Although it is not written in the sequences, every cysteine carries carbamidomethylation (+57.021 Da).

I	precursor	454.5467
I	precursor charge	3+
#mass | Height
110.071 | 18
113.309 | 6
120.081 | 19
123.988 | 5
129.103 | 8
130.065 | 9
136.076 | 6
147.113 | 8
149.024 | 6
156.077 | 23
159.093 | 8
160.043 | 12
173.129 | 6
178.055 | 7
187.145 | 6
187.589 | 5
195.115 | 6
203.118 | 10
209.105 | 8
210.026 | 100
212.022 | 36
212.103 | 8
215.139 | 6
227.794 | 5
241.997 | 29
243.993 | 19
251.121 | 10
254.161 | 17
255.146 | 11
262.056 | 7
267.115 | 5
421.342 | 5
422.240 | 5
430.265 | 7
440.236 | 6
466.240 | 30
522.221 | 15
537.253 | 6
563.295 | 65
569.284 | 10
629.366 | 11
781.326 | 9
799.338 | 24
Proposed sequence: RPWEDDPPNVH
Probability: 0.99
Other candidates: none in contention
Mods: none
Theoretical neutral mass: 1360.6160 Da
Precursor error: +1.7 ppm
Bonds covered: 6 of 10
From protein: Dimethyladenosine transferase 1, mitochondrial (TFB1M, Q8WVM0)
Observed mass: 1360.618 Da
Stretches of unproven order: R1-P2, W3-E4, P8-N9
Ion assignments: 563.295 [y5]; 466.240 [y4]; 799.338 [b6]; 156.077 [y1]; 110.071 [imm. H]; 254.161 [b2]; 255.146 [y2]; 569.284 [b4]; 781.326 [b6-H2O]; 159.093 [imm. W]

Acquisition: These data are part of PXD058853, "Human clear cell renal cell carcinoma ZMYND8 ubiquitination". Sample: Homo sapiens. The sample: strain: HEK293T; material: cell lysate immunoprecipitate; genotype: overexpression of tagged ZMYND8, ubiquitin and SPOP. Proteolysis was carried out with trypsin. These spectra were measured on LTQ Orbitrap Elite. Where isotope peaks gave a fragment's charge, it was converted to its singly charged m/z.